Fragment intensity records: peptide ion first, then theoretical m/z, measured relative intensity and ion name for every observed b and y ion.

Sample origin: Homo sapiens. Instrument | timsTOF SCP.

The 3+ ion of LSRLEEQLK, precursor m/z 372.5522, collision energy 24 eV
260.197   53 y2
357.224   86 b3
364.701   50 b6++
388.255   27 y3
428.730   86 b7++
458.267   83 y7++
501.783   100 y8++
517.298   83 y4
728.394   27 b6
759.425   76 y6
856.452   85 b7

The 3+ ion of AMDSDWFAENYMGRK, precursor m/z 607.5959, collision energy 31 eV
303.214   31 y2
318.112   47 b3
360.235   8 y3
491.276   27 y4
520.171   45 b5
558.269   49 y9++
651.308   40 y10++
654.339   31 y5
706.250   24 b6
708.822   51 y11++
752.338   7 y12++
768.382   45 y6
809.851   100 y13++
875.372   47 y14++
897.425   44 y7
968.462   33 y8
1115.530   22 y9

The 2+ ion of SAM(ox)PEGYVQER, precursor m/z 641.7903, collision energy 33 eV
306.112   49 b3
432.220   20 y3
531.289   18 y4
532.207   20 b5
589.229   13 b6
694.352   29 y5
751.373   27 y6
752.292   13 b7
880.416   21 y7
977.469   100 y8
1124.504   18 y9

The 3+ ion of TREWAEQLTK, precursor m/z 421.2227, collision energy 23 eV
248.160   54 y2
258.156   6 b2
287.143   59 b4++
345.195   58 y6++
361.245   59 y3
387.199   62 b3
489.303   100 y4
558.278   76 b9++
573.278   34 b4
580.807   55 y9++
618.346   94 y5
644.315   70 b5
689.383   31 y6
773.358   65 b6

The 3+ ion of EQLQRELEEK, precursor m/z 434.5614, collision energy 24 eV
276.155   42 y2
402.217   66 y6++
405.198   49 y3
466.246   69 y7++
518.282   26 y4
522.788   100 y8++
578.286   30 b9++
586.817   59 y9++
647.325   5 y5
897.479   37 b7
1026.521   28 b8

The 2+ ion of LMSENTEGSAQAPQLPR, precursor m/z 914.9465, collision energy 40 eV
272.172   100 y2
610.367   78 y5
676.297   88 b6
681.404   86 y6
1024.553   44 y10
1219.526   21 b12

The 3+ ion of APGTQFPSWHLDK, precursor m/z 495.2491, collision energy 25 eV
262.140   68 y2
327.166   38 b4
375.224   54 y3
441.727   96 y7++
455.225   84 b5
512.283   60 y4
579.291   78 y9++
602.293   72 b6
629.814   54 y10++
658.325   65 y11++
669.317   75 b12++
698.362   62 y5
699.346   61 b7
706.852   100 y12++
785.394   7 y6
786.378   18 b8
882.447   54 y7

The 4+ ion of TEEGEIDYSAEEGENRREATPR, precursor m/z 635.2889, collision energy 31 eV
231.098   100 b2
272.172   66 y2
360.140   85 b3
444.257   59 y4
546.204   64 b5
593.308   69 y10++
729.400   59 y6
757.869   53 y13++
882.917   60 y15++
940.430   48 y16++
996.972   61 y17++

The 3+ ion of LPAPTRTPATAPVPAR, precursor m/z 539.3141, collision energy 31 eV
270.169   46 y5++
343.209   38 y3
369.219   17 b7++
442.277   20 y4
453.264   26 b9++
539.306   49 b11++
539.330   86 y5
568.830   41 y11++
610.367   22 y6
619.354   44 y12++
667.881   100 y13++
703.399   80 y14++
711.415   58 y7
751.926   61 y15++
782.452   30 y8
879.505   28 y9
905.520   18 b9
1006.568   19 b10
1077.605   7 b11

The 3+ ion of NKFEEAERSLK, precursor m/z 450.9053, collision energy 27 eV
347.229   15 y3
352.208   24 y6++
390.214   28 b3
416.730   57 y7++
481.251   38 y8++
502.743   26 b8++
503.330   23 y4
546.259   27 b9++
554.785   100 y9++
602.801   19 b10++
618.833   32 y10++
632.373   18 y5
648.299   20 b5
703.410   12 y6
832.452   24 y7
961.495   6 y8

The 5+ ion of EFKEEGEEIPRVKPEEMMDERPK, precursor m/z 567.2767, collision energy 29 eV
265.158   67 y4++
360.664   69 b6++
388.192   43 y6++
400.267   28 y3
405.213   48 b3
453.712   100 y7++
518.234   53 y8++
529.309   91 y4
534.256   49 b4
582.755   74 y9++
594.775   59 b10++
631.281   49 y10++
644.336   34 y5
663.298   48 b5
672.825   82 b11++
720.320   64 b6
744.863   34 y12++
775.377   62 y6
786.407   45 b13++
871.440   41 y14++
906.417   51 y7
978.405   32 b8
992.503   49 y16++
1035.460   37 y8
1164.502   14 y9
1261.555   32 y10

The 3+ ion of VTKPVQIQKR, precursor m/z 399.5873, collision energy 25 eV
431.272   64 y3
434.772   98 y7++
498.819   98 y8++
525.340   71 b5
544.357   100 y4
672.415   68 y5
771.484   37 y6
868.536   84 y7

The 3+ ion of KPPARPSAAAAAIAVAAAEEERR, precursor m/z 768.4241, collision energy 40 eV
295.156   100 y4++
331.220   37 y2
460.263   58 y3
466.233   65 y8++
515.767   75 y9++
545.312   54 b12++
550.346   63 b5
601.854   6 b13++
637.372   60 b14++
686.907   63 b15++
734.431   57 b7
793.462   42 b18++
860.422   39 y7
877.463   73 y18++
931.459   33 y8
1018.579   25 b11
1089.616   48 b12

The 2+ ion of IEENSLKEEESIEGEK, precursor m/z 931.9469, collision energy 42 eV
372.177   38 b3
662.336   50 y6
791.378   100 y7
814.430   35 b7
1049.463   43 y9
1290.642   18 y11